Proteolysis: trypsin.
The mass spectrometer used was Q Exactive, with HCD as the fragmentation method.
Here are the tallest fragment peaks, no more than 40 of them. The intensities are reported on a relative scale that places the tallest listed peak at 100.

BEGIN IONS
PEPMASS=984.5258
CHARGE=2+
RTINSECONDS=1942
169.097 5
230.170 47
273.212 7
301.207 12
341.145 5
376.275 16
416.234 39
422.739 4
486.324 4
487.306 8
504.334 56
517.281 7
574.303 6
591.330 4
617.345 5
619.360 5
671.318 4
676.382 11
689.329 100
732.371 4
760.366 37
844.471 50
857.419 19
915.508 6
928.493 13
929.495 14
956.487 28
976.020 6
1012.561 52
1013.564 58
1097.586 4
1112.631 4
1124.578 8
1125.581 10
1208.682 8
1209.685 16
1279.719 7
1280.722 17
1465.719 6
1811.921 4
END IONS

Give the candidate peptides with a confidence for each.
[TMT6plex]-ADTGDAPVPAPAGDQK[TMT6plex]
Conf.: very high
Lower-ranked matches: none

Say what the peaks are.
169.097: AP internal; 230.170: intact tag; 273.212: a1; 301.207: b1; 341.145: GDAP internal; 376.275: y1; 416.234: b2; 486.324: y2-H2O; 487.306: y2-NH3; 504.334: y2; 517.281: b3; 574.303: b4; 619.360: y3; 671.318: b5-H2O; 676.382: y4; 689.329: b5; 732.371: a6; 760.366: b6; 844.471: y6; 857.419: b7; 915.508: y7; 928.493: a8; 929.495: a8 isotope; 956.487: b8; 976.020: p-NH3++; 1012.561: y8; 1013.564: y8 isotope; 1124.578: b10; 1125.581: b10 isotope; 1208.682: y10; 1279.719: y11

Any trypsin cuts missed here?
No site was missed.

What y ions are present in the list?
y1, y2, y3, y4, y6, y7, y8, y10 and y11.

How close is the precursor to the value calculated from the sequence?
Referenced to the computed m/z of 984.5256, the error is +0.2 ppm.